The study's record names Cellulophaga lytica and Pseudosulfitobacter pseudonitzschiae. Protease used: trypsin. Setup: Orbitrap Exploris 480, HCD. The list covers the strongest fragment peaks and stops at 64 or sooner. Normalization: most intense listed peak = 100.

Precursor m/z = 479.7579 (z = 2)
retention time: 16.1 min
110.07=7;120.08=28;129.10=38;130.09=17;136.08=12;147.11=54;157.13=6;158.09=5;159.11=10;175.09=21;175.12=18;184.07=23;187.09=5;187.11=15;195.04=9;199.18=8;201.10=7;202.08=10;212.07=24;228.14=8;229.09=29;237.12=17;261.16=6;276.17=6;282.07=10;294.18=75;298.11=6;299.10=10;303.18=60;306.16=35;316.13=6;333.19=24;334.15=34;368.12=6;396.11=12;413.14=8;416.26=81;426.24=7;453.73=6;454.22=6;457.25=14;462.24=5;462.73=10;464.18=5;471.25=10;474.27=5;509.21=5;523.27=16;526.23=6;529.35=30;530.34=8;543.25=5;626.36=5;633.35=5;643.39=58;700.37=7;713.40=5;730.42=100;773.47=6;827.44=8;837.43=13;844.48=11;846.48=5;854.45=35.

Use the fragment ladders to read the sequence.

The precursor appears at m/z 479.7579 with charge 2+; its neutral mass is 957.501 Da.

The y ions, taken from the C-terminus, build up from water plus a proton (19.018):
y1 175.12: +156.10 = R
y(n) 303.18: +128.06 = a gap consistent with Q, or A + G
y(n) 416.26: +113.08 = L/I
y(n) 529.35: +113.09 = L/I
y(n) 643.39: +114.04 = N
y(n) 730.42: +87.03 = S
What is left from the last y ion to MH+: 228.09 = a gap consistent with M + P, or N + N

With a proton (1.007) as the starting point, the b ladder from the N-terminus reads:
b2 229.09: +228.08 = a gap consistent with M + P, or N + N
b3 316.13: +87.04 = S
b5 543.25: +227.12 = a gap consistent with A + R, or L/I + N, or Q + V

Reading, N- to C-terminus: [gap 228.08]SNLL[gap 128.06]R (unresolved stretches are given as masses). Leu and Ile weigh the same, so both are written L.

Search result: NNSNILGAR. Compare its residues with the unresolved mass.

NN weighs 228.086, for the gap of 228.08.
GA weighs 128.059, for the gap of 128.06.
Peptide mass: 957.499 Da (calculated).

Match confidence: confident, 99%
Ion assignments:
* 730.42 = y(7)
* 416.26 = y(4)
* 303.18 = y(3)
* 643.39 = y(6)
* 529.35 = y(5)
* 229.09 = b(2)
* 212.07 = b(2)-NH3
* 184.07 = internal NS-H2O
* 175.12 = y(1)
* 202.08 = internal NS
* 299.10 = b(3)-NH3
* 827.44 = y(8)-NH3
* 228.14 = internal NI
* 413.14 = b(4)-NH3
* 201.10 = a(2)
* 526.23 = b(5)-NH3
* 316.13 = b(3)
* 298.11 = b(3)-H2O
* 158.09 = y(1)-NH3
* 543.25 = b(5)
* 626.36 = y(6)-NH3
* 713.40 = y(7)-NH3